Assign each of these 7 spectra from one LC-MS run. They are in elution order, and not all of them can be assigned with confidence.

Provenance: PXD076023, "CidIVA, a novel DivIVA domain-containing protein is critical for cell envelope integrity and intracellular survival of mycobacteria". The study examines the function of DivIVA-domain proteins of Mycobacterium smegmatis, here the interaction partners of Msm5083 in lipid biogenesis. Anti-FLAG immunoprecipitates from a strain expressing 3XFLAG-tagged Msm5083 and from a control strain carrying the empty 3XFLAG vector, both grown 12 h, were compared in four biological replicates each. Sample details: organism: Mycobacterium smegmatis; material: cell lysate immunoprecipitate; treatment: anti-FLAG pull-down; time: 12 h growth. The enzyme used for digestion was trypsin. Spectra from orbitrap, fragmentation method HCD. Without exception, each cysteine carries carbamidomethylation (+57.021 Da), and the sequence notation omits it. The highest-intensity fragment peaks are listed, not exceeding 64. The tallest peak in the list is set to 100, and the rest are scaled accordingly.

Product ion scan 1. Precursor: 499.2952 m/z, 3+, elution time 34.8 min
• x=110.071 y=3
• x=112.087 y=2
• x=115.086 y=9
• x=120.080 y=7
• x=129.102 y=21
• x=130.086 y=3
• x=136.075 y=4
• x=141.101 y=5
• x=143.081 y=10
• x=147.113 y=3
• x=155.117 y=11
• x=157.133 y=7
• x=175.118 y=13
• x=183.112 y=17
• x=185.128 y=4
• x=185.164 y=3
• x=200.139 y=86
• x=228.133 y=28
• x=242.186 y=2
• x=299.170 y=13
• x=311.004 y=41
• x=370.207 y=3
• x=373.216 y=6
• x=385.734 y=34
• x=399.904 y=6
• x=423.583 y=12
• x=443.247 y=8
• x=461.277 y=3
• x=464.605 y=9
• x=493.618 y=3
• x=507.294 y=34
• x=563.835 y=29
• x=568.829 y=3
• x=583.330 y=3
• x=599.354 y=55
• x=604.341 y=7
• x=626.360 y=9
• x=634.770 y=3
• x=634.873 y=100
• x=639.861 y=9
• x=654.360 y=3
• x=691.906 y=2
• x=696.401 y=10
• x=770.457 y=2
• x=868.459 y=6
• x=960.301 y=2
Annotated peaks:
y1 +R 175.12
y3 +PT 373.22
y7 770.46
y7++ 385.73
y8++ +D 443.25
y9++ +K 507.29
y10++ +I 563.84
y11++ +A 599.35
y11+++ 399.90
y12++ +A 634.87
y12+++ 423.58
y13+++ +L 461.28
b2 +NL 228.13
b3 +A 299.17
b4 +A 370.21
y5-NH3 583.33
y6-NH3 654.36
y8-NH3 868.46
y12-NH3++ 626.36
a2 200.14
p-NH3+++ 493.62
int AA-CO 115.09
int AA 143.08
int LA-CO 157.13
int LA 185.13
int IK 242.19
Imm-R-NH3 112.09
What it could be:
- NLAAIKDVAARPTR - 0.99

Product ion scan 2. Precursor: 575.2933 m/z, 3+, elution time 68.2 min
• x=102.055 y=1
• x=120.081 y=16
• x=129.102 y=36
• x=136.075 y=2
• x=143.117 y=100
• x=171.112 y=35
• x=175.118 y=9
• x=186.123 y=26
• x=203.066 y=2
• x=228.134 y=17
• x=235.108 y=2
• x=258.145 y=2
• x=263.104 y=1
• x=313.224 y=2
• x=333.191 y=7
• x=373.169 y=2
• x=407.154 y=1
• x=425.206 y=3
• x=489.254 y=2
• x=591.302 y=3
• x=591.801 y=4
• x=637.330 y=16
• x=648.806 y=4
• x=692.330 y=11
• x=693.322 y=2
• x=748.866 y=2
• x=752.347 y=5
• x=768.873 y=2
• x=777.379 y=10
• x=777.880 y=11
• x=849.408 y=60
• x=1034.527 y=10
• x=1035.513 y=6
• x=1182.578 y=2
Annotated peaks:
y1 +R 175.12
y5 637.33
y6 +D 752.35
y7 +P 849.41
y7++ 425.21
y8++ +K 489.25
y9 +G 1034.53
y10++ +F 591.30
y11++ +D 648.81
y12++ +S 692.33
y13++ +L 748.87
y14++ +G 777.38
b2 +AV 171.11
b3 +G 228.13
y14-NH3++ 768.87
a2 143.12
int GK 186.12
int SD 203.07
int DF-CO 235.11
int GLS 258.15
int DF 263.10
int FGK 333.19
int GLSD 373.17
int SDFG 407.15
Imm-E 102.06
Imm-F 120.08
Imm-Y 136.08
y14++ isotope 777.88
What it could be:
- AVGLSDFGKPDGYLER - 0.99

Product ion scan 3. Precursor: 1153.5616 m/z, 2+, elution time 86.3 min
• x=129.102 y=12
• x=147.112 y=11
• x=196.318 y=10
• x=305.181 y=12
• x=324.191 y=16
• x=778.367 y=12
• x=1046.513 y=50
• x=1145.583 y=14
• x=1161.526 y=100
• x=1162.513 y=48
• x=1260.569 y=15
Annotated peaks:
y1 +K 147.11
y3 +SA 305.18
y11 1161.53
b3 +[-17.0265]-QIV 324.19
b11 1046.51
b12 +V 1145.58
y1-H2O 129.10
b9-H2O 778.37
What it could be:
- [-17.0265]-QIVADGGTAIHVPVDVSDEDSAK - 0.60

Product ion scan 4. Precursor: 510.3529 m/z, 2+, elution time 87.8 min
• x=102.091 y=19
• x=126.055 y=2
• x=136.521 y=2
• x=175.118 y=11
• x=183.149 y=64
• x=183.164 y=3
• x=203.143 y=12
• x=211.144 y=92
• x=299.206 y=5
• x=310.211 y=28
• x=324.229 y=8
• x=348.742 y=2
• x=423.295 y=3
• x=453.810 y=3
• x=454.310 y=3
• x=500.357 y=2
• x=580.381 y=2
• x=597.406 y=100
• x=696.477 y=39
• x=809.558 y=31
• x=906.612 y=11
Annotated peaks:
y1 +R 175.12
y4 +IVI 500.36
y5 +P 597.41
y5++ 299.21
y6 +V 696.48
y6++ 348.74
y7 +I 809.56
y8 +P 906.61
y8++ 453.81
b2 +IP 211.14
b3 +I 324.23
b4 +V 423.30
y5-NH3 580.38
a2 183.15
int PIV 310.21
y8++ isotope 454.31
What it could be:
- IPIVPIVIR - 0.99

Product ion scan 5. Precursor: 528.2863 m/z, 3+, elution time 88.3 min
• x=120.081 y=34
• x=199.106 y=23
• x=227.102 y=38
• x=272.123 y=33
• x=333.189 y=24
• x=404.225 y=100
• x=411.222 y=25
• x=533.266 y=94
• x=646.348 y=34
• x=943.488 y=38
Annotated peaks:
y3 +ASR 333.19
y4 +A 404.23
y5 +E 533.27
y6 +I 646.35
y9 +PEA 943.49
b3 +VGD 272.12
int PE-CO 199.11
int PE 227.10
int ALPE 411.22
What it could be:
- VGDIAALPEAIEAASR - 0.90

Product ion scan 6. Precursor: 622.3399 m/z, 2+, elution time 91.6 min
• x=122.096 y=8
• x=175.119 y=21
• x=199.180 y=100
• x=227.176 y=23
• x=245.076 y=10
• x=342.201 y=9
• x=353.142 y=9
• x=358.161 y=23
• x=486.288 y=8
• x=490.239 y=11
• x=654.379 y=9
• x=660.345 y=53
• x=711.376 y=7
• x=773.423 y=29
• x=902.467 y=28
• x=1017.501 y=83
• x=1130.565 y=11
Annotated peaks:
y1 +R 175.12
y3 +WE 490.24
y5 +GL 660.35
y6 +L 773.42
y7 +E 902.47
y8 +D 1017.50
y9 +L 1130.57
b2 +LL 227.18
b3 +D 342.20
a2 199.18
int DE 245.08
int LDE 358.16
What it could be:
- LLDELGLWER - 0.99

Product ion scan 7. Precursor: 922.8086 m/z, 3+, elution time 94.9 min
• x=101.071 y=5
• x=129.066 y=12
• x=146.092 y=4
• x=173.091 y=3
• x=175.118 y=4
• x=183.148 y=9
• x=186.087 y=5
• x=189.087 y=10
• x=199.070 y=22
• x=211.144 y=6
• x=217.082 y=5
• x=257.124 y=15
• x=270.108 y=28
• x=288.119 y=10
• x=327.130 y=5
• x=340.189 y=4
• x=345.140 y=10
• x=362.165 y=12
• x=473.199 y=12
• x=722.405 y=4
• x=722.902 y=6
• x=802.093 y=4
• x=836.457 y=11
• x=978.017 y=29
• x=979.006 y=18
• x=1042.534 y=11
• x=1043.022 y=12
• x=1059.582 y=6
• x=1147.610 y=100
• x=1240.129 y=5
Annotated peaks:
y1 +R 175.12
y10 1059.58
y13++ +RDI 722.41
y15++ +ID 836.46
y18++ +PAD 978.02
y19++ +E 1042.53
y21++ +PI 1147.61
y23++ +GQ 1240.13
b2 +DT 217.08
b3 +A 288.12
b4 +G 345.14
b5 +Q 473.20
b2-H2O 199.07
b3-H2O 270.11
b4-H2O 327.13
a2 189.09
int AG 129.07
int TA 173.09
int PI-CO 183.15
int GQ 186.09
int PI 211.14
int AGQ 257.12
Imm-Q 101.07
y13++ isotope 722.90
What it could be:
- DTAGQPIEPADIDRDIPFQISAVAAR - 0.90